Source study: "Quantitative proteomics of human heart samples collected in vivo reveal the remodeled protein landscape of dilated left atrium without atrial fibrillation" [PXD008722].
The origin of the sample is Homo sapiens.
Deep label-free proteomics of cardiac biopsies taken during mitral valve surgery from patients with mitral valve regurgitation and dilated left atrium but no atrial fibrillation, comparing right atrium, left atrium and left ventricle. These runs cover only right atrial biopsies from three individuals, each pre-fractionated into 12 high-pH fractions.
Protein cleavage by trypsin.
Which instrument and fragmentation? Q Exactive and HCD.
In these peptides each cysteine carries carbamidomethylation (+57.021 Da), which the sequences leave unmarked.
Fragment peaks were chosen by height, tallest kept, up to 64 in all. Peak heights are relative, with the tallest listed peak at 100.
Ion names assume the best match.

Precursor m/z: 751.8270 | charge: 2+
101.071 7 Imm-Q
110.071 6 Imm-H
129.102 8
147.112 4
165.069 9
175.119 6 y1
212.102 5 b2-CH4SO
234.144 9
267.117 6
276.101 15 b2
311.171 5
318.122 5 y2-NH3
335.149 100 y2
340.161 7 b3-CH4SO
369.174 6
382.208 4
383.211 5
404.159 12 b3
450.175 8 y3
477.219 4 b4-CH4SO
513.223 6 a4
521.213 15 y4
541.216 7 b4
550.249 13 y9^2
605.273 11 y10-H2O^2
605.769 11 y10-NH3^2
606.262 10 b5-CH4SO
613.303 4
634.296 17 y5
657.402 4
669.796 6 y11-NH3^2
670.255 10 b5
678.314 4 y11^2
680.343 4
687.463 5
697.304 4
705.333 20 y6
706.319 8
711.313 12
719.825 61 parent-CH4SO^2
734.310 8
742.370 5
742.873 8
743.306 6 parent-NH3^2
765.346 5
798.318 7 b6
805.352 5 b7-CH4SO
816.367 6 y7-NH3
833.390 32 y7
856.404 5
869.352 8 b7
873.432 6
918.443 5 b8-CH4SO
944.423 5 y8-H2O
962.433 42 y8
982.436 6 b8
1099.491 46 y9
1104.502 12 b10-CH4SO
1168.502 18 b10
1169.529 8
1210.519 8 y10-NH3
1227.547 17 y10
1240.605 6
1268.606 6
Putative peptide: M(+15.99)QQHEQALADCR - very high
Monoisotopic mass: 1501.6402 Da
Mass error: -0.5 ppm
Explained intensity: 79%
Bonds covered: 11 of 11
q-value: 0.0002
Precursor neutral mass: 1501.639 Da